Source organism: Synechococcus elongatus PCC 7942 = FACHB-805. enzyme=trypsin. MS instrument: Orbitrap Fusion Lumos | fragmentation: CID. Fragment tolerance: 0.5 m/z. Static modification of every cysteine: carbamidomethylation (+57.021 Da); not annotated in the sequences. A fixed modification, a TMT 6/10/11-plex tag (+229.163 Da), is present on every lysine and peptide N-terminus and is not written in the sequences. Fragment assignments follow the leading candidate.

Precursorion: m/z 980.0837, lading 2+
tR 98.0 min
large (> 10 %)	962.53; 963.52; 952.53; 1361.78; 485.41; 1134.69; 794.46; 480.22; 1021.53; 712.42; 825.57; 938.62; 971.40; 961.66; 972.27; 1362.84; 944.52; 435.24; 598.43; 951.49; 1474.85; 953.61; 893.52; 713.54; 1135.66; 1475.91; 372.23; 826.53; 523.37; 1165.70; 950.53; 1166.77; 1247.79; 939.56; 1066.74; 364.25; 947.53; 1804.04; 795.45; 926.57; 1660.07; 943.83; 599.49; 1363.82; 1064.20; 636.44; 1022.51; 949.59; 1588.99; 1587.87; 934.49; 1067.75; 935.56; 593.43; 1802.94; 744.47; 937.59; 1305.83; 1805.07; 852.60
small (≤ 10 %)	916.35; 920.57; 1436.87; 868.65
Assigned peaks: 372.23 = b2; 485.41 = b3; 523.37 = y5; 598.43 = b4; 599.49 = b4+i; 636.44 = y6; 712.42 = b5; 794.46 = y8; 795.45 = y8+i; 825.57 = b6; 826.53 = b6+i; 893.52 = y9; 920.57 = b7-H2O; 938.62 = b7; 939.56 = b7+i; 971.40 = p-H2O²⁺; 1021.53 = y10; 1022.51 = y10+i; 1066.74 = b8; 1067.75 = b8+i; 1134.69 = y11; 1135.66 = y11+i; 1165.70 = b9; 1166.77 = b9+i; 1247.79 = y12; 1305.83 = b11-H2O; 1361.78 = y13; 1362.84 = y13+i; 1436.87 = b12; 1474.85 = y14; 1587.87 = y15; 1588.99 = y15+i
Suggested sequence: AALINILQVSAIGSFGR (very strong)
Modified residues: only the fixed ones
Formula: C86[13C]4H152N23[15N]O24
Precursor error: +0.6 ppm
Matched intensity: 51%
Bonds covered: 10 of 16
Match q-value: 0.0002
Order not shown by the fragments: A1-A2, S10-A11, G13-R17